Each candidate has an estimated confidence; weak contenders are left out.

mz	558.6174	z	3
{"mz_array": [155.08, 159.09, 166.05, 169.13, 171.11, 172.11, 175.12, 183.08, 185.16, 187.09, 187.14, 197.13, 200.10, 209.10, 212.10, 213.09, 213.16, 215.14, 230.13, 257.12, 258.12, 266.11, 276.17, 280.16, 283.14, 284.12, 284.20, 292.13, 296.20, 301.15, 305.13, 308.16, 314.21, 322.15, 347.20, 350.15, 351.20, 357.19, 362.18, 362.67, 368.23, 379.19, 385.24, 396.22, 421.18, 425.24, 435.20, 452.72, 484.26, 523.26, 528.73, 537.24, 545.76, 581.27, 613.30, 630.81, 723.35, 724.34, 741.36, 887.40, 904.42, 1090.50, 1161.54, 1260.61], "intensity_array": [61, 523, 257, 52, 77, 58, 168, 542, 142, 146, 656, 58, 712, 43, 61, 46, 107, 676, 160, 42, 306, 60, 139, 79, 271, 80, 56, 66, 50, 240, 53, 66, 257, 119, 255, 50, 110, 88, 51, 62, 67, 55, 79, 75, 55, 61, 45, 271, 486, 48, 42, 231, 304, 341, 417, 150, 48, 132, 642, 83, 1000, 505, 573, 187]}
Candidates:
- AQTLVAWYQEHATR (confidence 99%)
Modified residues: none | Chemical formula: C75H112N22O22 | Precursor mass error: -1.1 ppm | Intensity explained: 89% | Bonds covered: 12 of 13 | From protein: Thiol:disulfide interchange protein, DsbA family (SPO3446, Q5LMW6) | Residues: 175-188 | Residues whose order the peaks leave open: A1-Q2
Assignments: 159.09 = Imm-W; 171.11 = internal-VA; 172.11 = a2; 175.12 = y1; 183.08 = b2-NH3; 185.16 = internal-LV-CO; 187.14 = internal-TL-CO; 197.13 = internal-TL-H2O; 200.10 = b2; 209.10 = internal-HA; 213.16 = internal-LV; 215.14 = internal-TL; 230.13 = internal-AW-CO; 258.12 = internal-AW; 276.17 = y2; 283.14 = b3-H2O; 284.12 = b3-NH3; 284.20 = internal-LVA; 292.13 = internal-YQ; 296.20 = internal-TLV-H2O; 301.15 = b3; 314.21 = internal-TLV; 322.15 = internal-WY-CO; 347.20 = y3; 350.15 = internal-WY; 357.19 = internal-VAW; 362.18 = y6-H2O++; 362.67 = y6-NH3++; 385.24 = internal-TLVA; 396.22 = b4-H2O; 452.72 = y7++; 484.26 = y4; 537.24 = y8-NH3++; 545.76 = y8++; 581.27 = y9++; 613.30 = y5; 630.81 = y10++; 723.35 = y6-H2O; 724.34 = y6-NH3; 741.36 = y6; 887.40 = y7-NH3; 904.42 = y7; 1090.50 = y8; 1161.54 = y9; 1260.61 = y10

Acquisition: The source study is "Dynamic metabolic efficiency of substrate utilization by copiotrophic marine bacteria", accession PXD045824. The study covers Alteromonas macleodii and Ruegeria pomeroyi DSS-3. Recorded for this sample: strain: DSS-3; material: cells; medium: acetate. The digestion used trypsin. Data were collected on Orbitrap Fusion.